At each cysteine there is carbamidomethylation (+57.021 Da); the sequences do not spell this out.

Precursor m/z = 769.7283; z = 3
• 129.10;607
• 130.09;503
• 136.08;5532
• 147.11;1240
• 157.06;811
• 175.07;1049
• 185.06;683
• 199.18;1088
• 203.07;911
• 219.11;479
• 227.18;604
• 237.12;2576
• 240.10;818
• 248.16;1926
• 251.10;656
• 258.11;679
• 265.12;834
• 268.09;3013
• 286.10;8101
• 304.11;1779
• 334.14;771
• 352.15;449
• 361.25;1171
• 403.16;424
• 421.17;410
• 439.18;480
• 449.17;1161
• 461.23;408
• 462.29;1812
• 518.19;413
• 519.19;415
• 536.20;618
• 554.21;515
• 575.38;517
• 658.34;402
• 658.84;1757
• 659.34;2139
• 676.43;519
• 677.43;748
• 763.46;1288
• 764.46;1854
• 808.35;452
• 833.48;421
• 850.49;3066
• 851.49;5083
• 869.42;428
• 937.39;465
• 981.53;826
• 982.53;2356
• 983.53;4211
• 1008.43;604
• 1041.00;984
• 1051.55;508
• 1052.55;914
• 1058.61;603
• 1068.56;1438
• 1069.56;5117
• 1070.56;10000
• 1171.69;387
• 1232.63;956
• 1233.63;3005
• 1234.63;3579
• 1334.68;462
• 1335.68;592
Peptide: ILAEANHPLVIQAETMDAGADK (0.90)
Modified residues: none; Chemical formula: C99H163N27O34S; Calculated monoisotopic mass: 2306.1576 Da; Intensity explained: 8%; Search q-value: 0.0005; Observed mass: 2306.163 Da; Residues whose order the peaks leave open: A3-V10, T15-D17, A18-D21
Peaks accounted for: 129.10 (y1-H2O), 130.09 (y1-NH3), 147.11 (y1), 199.18 (a2), 227.18 (b2), 461.23 (y5), 808.35 (y8), 937.39 (y9), 1008.43 (y10), 1041.00 (y20 2+), 1058.61 (b10), 1171.69 (b11)

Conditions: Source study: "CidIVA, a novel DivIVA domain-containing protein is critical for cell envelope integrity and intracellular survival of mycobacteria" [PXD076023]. Sample details: organism: Mycobacterium smegmatis; material: cell lysate immunoprecipitate; treatment: anti-FLAG pull-down; time: 12 h growth. Peptides were produced with trypsin as the protease. Mass spectrometer: orbitrap. Fragmentation method: HCD.